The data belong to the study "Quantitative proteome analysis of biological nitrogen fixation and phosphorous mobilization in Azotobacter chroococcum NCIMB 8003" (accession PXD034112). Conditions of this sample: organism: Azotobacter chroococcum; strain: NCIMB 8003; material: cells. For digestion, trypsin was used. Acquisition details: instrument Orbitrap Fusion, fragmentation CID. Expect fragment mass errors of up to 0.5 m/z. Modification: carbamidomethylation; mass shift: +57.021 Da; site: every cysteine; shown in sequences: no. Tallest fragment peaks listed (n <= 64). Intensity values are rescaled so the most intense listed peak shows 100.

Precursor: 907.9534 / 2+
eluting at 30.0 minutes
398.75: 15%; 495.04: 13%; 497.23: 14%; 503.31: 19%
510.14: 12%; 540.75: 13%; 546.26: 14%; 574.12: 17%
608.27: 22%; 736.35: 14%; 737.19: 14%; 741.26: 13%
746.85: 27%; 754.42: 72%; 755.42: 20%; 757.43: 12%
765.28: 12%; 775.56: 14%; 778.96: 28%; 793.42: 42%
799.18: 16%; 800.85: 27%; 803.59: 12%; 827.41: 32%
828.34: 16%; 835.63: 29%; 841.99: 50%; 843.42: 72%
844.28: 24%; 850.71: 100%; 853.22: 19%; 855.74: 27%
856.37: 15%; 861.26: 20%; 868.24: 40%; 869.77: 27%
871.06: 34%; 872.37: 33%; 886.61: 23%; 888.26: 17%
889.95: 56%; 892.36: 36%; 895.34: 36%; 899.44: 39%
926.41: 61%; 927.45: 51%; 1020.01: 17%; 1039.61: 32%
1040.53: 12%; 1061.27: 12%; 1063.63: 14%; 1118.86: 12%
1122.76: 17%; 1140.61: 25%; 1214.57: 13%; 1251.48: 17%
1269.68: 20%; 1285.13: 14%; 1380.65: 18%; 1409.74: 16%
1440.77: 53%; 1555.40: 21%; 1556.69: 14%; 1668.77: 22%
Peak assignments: 503.31 = y4, 546.26 = b5, 736.35 = y7-H2O, 754.42 = y7, 755.42 = y7 M+1, 800.85 = y15²⁺, 850.71 = y16²⁺, 926.41 = y9, 1039.61 = y10, 1040.53 = y10 M+1, 1140.61 = y11, 1269.68 = y12, 1380.65 = y13-H2O, 1440.77 = b14, 1668.77 = b16
Candidate: DVTTEETIGDGGHKDIK
Confidence: confident, 99%
PTMs: none
Molecular formula: C75H123N21O31
Monoisotopic mass: 1813.8694 Da
Intensity explained: 31%
Bonds covered: 10 of 16
Stretches of unproven order: T3-E5, G9-D10, G11-H13, D15-I16